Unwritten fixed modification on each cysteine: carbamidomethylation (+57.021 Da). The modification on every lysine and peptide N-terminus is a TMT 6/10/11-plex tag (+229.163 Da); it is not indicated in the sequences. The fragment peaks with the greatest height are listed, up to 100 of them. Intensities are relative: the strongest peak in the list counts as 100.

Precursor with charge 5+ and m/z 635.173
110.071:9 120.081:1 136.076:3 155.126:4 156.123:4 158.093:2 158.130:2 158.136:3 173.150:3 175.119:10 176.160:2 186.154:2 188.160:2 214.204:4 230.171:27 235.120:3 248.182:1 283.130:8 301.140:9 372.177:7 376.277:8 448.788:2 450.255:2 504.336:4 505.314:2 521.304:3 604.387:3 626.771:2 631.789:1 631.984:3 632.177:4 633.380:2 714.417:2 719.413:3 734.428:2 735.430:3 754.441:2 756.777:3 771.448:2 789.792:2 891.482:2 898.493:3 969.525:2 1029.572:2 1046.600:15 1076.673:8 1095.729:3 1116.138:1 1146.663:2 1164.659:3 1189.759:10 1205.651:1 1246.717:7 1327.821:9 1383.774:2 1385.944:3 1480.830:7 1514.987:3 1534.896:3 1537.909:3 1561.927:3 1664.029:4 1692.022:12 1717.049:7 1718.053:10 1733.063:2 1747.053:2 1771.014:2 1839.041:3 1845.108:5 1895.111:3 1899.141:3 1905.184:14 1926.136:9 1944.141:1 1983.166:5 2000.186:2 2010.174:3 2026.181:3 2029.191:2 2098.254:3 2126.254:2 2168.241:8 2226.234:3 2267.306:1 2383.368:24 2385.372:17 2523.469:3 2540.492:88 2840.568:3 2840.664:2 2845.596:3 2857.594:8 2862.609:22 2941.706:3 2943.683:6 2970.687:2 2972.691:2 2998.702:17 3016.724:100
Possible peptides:
1. GYWGNKIGKPHTVPCKVTGR, probable, 90%
Chemical formula: C133[13C]16H239N35[15N]4O34S; Share of listed intensity explained: 19%; Order not shown by the fragments: G1-Y2, W3-K6, G8-K9, T12-V13, P14-G19
Labelled peaks: 110.071 (H immonium), 136.076 (Y immonium), 158.093 (y(1)-NH3), 175.119 (y(1)), 230.171 (whole tag), 450.255 (b(2)), 1029.572 (y(7)-NH3), 1046.600 (y(7)), 1164.659 (b(6)), 1246.717 (y(9)), 1383.774 (y(10)), 1480.830 (y(11)), 1664.029 (a(9)), 1692.022 (b(9)), 1895.111 (y(13)), 1926.136 (b(11)), 2010.174 (b(12)-NH3), 2098.254 (a(13)), 2126.254 (b(13))

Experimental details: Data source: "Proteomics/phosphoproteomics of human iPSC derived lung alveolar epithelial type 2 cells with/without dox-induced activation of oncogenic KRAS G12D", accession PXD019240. Sample from Homo sapiens. Sample conditions: strain: iPSC line with NKX2-1 GFP and SFTPC tdTomato reporters; material: iPSC-derived alveolar epithelial type 2 cells; genotype: doxycycline-inducible KRAS G12D in AAVS1; extract: whole proteome; tmt mix: doxycycline vs vehicle. Enzyme used for proteolysis: trypsin. Instrument = Q Exactive HF-X. Where isotope peaks gave a fragment's charge, it was converted to its singly charged m/z.